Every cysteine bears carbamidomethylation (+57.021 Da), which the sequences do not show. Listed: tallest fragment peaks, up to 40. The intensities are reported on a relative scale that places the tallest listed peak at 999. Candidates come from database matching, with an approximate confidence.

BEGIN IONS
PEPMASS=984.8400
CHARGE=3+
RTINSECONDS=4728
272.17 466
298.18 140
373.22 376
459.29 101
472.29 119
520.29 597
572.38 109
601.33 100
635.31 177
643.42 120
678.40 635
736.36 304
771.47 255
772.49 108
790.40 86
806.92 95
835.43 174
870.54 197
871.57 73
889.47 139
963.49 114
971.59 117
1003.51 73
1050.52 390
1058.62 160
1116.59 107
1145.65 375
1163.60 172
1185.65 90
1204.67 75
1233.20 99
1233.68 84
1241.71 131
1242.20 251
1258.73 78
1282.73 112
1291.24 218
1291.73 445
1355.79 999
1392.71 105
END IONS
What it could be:
1) LIDYVDAVNLSSAAQTQLSQVTDPTFR - good
PTMs: none
Elemental formula: C129H206N34O45
Explained intensity: 28%
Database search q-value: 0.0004
Organism: Synechocystis sp.
Specificity: one end was not made by the enzyme
Fragment annotation:
ion	m/z
y4	520.29
y5	635.31
y6	736.36
y7	835.43
y8	963.49
y9	1050.52
y10	1163.60
y12	1392.71
b7	790.40
b8	889.47
b9	1003.51
b10	1116.59

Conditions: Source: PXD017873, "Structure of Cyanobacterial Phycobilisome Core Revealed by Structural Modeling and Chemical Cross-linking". Organism: Synechocystis sp. PCC 6803 substr. GT-S. The sample: treatment: BS3 chemical cross-linking. Digest: trypsin. The instrument used was Q Exactive HF.